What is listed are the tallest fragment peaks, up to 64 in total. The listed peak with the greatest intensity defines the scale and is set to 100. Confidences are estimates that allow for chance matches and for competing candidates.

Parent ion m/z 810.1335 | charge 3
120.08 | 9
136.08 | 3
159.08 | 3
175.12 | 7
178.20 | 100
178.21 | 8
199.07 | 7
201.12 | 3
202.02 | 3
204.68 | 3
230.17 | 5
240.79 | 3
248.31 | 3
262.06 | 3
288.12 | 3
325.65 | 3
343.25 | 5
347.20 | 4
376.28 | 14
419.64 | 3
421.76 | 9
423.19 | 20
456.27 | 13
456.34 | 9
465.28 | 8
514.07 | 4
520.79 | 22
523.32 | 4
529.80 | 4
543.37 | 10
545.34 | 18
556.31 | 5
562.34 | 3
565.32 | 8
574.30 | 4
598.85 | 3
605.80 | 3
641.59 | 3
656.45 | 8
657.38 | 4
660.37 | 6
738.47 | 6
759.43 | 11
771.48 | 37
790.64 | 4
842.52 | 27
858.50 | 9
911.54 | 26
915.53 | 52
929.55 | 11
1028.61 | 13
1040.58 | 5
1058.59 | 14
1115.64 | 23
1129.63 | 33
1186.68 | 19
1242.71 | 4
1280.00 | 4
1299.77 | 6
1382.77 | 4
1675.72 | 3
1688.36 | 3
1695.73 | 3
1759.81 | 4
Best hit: (+229.16)-IISLDASEALASLGVVDVVTAR
Conf.: 0.99
Alternative assignments: n/a
Modifications: a TMT 6/10/11-plex tag on the N-terminus | Chemical formula: C104[13C]4H187N26[15N]O35 | Theoretical neutral mass: 2427.3787 Da | Matched intensity: 55% | Organism: Mus musculus | Neutral mass: 2427.379 Da
Peaks accounted for: internal AS = 159.08 | y1 = 175.12 | internal IS = 201.12 | whole tag = 230.17 | internal ASE = 288.12 | b1 = 343.25 | y3 = 347.20 | b2 = 456.34 | b3 = 543.37 | y5 = 545.34 | b4 = 656.45 | y6 = 660.37 | y7 = 759.43 | b5 = 771.48 | b6 = 842.52 | y8 = 858.50 | b7-18 = 911.54 | y9 = 915.53 | b7 = 929.55 | y10 = 1028.61 | b8-18 = 1040.58 | b8 = 1058.59 | y11 = 1115.64 | b9 = 1129.63 | y12 = 1186.68 | b10 = 1242.71 | y13 = 1299.77 | b12-18 = 1382.77

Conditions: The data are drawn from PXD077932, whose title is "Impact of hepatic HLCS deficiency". Taxonomy: Mus musculus. Recorded for this sample: run type: fraction series; material: liver; genotype: Hlcs floxed; time: 24 h fasted; tmt mix: eGFP-injected control and iCre-injected Hlcs liver knockout; fraction: 11. Peptides were generated by digestion with trypsin. The peptide ions were fragmented by HCD; the mass spectrometer was Orbitrap Fusion Lumos.